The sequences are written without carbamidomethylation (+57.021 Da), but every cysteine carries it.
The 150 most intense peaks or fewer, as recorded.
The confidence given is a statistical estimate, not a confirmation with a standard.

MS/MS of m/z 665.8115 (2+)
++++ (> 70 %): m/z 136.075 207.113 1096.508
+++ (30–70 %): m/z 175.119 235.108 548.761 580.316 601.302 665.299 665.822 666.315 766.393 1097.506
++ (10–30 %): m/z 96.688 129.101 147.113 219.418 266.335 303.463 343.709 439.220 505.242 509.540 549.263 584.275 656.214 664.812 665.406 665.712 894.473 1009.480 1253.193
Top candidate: YASDQWNYKR (0.99)
Mass error: -1.3 ppm
From protein: Octanoyltransferase LipM (lipM, A0ABN3ZFJ4)
Residues: 269-278
Species: Bacillus atrophaeus
Measured neutral mass: 1329.608 Da
Residues whose order the peaks leave open: D4-Q5, N7-K9
Annotation:
imm. Y 136.075
y1 175.119
a2 207.113
b2 235.108
y6-NH3++ 439.220
y7++ 505.242
y8++ 548.761
y8++ iso1 549.263
y4 580.316
y9++ 584.275
y5 766.393
y7 1009.480
y8 1096.508
y8 iso1 1097.506

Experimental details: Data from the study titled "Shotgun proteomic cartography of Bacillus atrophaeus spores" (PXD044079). Taxon: Bacillus atrophaeus ATCC 9372. Sample details: strain: ATCC 9372; material: spores; extract: SDS-PAGE single band, trypsin digest. Protein digestion was performed with trypsin. For these measurements the instrument was Q Exactive HF.